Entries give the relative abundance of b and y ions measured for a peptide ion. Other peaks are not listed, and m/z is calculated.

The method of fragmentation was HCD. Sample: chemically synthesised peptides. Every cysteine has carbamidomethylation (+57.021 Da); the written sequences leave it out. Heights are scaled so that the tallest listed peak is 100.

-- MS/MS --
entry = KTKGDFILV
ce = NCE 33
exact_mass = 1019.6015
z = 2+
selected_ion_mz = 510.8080
| Ion m/z | height % | label |
| ---: | ---: | ---: |
| 118.086 | 14 | y1 |
| 230.150 | 3 | b2 |
| 231.170 | 39 | y2 |
| 339.184 | 4 | b6(2+) |
| 358.245 | 4 | b3 |
| 395.727 | 13 | b7(2+) |
| 415.266 | 1 | b4 |
| 452.269 | 3 | b8(2+) |
| 530.293 | 6 | b5 |
| 677.362 | 23 | b6 |
| 790.446 | 100 | b7 |
| 892.514 | 1 | y8 |
| 903.530 | 16 | b8 |

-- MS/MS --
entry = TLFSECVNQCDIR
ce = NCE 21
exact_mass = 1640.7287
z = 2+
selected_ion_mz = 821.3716
| Ion m/z | height % | label |
| ---: | ---: | ---: |
| 175.119 | 17 | y1 |
| 215.139 | 36 | b2 |
| 288.203 | 12 | y2 |
| 362.207 | 14 | b3 |
| 403.230 | 5 | y3 |
| 449.239 | 7 | b4 |
| 563.261 | 23 | y4 |
| 578.282 | 6 | b5 |
| 640.772 | 6 | y10(2+) |
| 691.319 | 14 | y5 |
| 714.306 | 100 | y11(2+) |
| 738.313 | 4 | b6 |
| 805.362 | 47 | y6 |
| 837.381 | 10 | b7 |
| 904.431 | 16 | y7 |
| 951.424 | 4 | b8 |
| 1064.461 | 37 | y8 |
| 1193.504 | 11 | y9 |
| 1280.536 | 49 | y10 |
| 1354.540 | 8 | b11 |
| 1427.604 | 20 | y11 |

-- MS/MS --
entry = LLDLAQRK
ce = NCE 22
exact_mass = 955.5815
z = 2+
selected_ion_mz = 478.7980
| Ion m/z | height % | label |
| ---: | ---: | ---: |
| 147.113 | 6 | y1 |
| 227.175 | 51 | b2 |
| 303.214 | 5 | y2 |
| 308.200 | 9 | y5(2+) |
| 342.202 | 48 | b3 |
| 365.714 | 69 | y6(2+) |
| 405.745 | 3 | b7(2+) |
| 422.256 | 54 | y7(2+) |
| 431.272 | 16 | y3 |
| 455.286 | 6 | b4 |
| 502.310 | 44 | y4 |
| 526.324 | 4 | b5 |
| 615.394 | 32 | y5 |
| 730.421 | 100 | y6 |
| 810.483 | 6 | b7 |
| 843.505 | 7 | y7 |

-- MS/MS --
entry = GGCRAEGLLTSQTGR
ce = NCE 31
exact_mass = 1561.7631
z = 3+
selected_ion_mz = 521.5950
| Ion m/z | height % | label |
| ---: | ---: | ---: |
| 175.119 | 3 | y1 |
| 216.095 | 2 | b4(2+) |
| 231.127 | 1 | y4(2+) |
| 232.140 | 5 | y2 |
| 274.643 | 3 | y5(2+) |
| 325.167 | 6 | y6(2+) |
| 333.188 | 17 | y3 |
| 344.645 | 2 | b7(2+) |
| 381.709 | 2 | y7(2+) |
| 401.187 | 9 | b8(2+) |
| 431.182 | 2 | b4 |
| 457.729 | 3 | b9(2+) |
| 461.247 | 24 | y4 |
| 502.219 | 3 | b5 |
| 508.253 | 7 | b10(2+) |
| 548.279 | 62 | y5 |
| 631.262 | 11 | b6 |
| 649.326 | 100 | y6 |
| 688.283 | 25 | b7 |
| 724.867 | 3 | y13(2+) |
| 762.410 | 22 | y7 |
| 801.367 | 73 | b8 |
| 914.451 | 19 | b9 |
| 932.516 | 1 | y9 |
| 1015.499 | 2 | b10 |

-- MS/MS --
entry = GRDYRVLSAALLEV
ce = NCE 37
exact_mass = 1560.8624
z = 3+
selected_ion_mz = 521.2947
| Ion m/z | height % | label |
| ---: | ---: | ---: |
| 118.086 | 24 | y1 |
| 214.130 | 2 | b2 |
| 247.129 | 2 | y2 |
| 324.664 | 2 | b5(2+) |
| 329.157 | 8 | b3 |
| 474.257 | 3 | b8(2+) |
| 509.775 | 20 | b9(2+) |
| 545.294 | 100 | b10(2+) |
| 601.836 | 99 | b11(2+) |
| 658.378 | 32 | b12(2+) |
| 722.899 | 21 | b13(2+) |
| 1089.580 | 4 | b10 |
| 1202.664 | 3 | b11 |

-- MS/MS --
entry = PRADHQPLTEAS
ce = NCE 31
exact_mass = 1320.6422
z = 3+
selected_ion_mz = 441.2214
| Ion m/z | height % | label |
| ---: | ---: | ---: |
| 106.050 | 100 | y1 |
| 177.087 | 20 | y2 |
| 254.161 | 2 | b2 |
| 289.146 | 6 | b5(2+) |
| 325.198 | 1 | b3 |
| 353.175 | 96 | b6(2+) |
| 401.701 | 42 | b7(2+) |
| 440.225 | 20 | b4 |
| 441.719 | 3 | y8(2+) |
| 458.243 | 50 | b8(2+) |
| 508.767 | 22 | b9(2+) |
| 573.289 | 41 | b10(2+) |
| 577.284 | 33 | b5 |
| 608.807 | 10 | b11(2+) |
| 705.343 | 74 | b6 |
| 915.480 | 5 | b8 |

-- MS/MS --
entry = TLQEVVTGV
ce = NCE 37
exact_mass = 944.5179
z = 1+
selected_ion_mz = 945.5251
| Ion m/z | height % | label |
| ---: | ---: | ---: |
| 118.086 | 4 | y1 |
| 175.108 | 6 | y2 |
| 215.139 | 61 | b2 |
| 276.155 | 15 | y3 |
| 343.198 | 93 | b3 |
| 472.240 | 100 | b4 |
| 571.309 | 16 | b5 |
| 670.377 | 2 | b6 |